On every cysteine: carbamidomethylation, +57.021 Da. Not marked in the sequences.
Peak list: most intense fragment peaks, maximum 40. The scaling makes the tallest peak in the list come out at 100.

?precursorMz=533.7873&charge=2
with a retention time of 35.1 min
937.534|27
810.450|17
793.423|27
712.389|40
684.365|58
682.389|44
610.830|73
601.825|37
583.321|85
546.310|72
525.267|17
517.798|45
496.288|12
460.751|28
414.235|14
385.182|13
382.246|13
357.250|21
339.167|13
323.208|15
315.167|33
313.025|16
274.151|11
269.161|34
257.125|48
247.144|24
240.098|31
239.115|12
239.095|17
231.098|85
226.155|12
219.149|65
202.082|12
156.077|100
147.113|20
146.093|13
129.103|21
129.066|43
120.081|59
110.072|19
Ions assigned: {"y1 +H": 156.077, "y2 +I": 269.161, "y3 +L": 382.246, "y4 +N": 496.288, "y5 +S": 583.321, "y6 +V": 682.389, "y7 +Q": 810.450, "b2 +GA": 129.066, "b3 +Q": 257.125, "b4 +Q": 385.182, "y7-17": 793.423, "y8-18^2": 460.751, "b3-18": 239.115, "b3-17": 240.098, "internal-SN": 202.082, "internal-QVS": 315.167, "internal-VSNL": 414.235, "imm H": 110.072}
Best match: GAQQVSNLIH (0.99)
Mods: none; Monoisotopic mass: 1065.5567 Da; Mass error: +3.1 ppm; Matched intensity: 43%; Cleavages seen: 8 of 9; Protein: Neutral cholesterol ester hydrolase 1 (NCEH1, Q6PIU2); Protein's organism: Homo sapiens; Observed mass: 1065.560 Da; Stretches of unproven order: G1-A2

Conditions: The sample analysed here came from Homo sapiens. These are HCD spectra.